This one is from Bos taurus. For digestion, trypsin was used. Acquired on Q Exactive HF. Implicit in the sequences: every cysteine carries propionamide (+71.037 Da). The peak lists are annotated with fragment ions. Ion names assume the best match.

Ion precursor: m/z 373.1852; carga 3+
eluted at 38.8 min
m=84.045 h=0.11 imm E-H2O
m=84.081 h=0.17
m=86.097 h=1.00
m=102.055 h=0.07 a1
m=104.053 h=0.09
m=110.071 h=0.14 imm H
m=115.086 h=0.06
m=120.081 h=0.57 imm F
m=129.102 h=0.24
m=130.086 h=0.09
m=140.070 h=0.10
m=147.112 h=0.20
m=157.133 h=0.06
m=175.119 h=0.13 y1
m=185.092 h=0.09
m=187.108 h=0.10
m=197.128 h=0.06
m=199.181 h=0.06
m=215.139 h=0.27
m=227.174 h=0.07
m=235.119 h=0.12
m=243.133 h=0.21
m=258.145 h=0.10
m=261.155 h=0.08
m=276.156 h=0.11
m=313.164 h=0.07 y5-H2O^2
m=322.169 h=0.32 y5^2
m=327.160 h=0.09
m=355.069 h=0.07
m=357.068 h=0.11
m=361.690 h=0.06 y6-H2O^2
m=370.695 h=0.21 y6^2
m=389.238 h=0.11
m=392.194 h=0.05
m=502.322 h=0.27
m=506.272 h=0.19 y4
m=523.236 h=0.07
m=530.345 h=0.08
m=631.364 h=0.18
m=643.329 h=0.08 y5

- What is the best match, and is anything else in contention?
  ETFPHSFPR, almost certain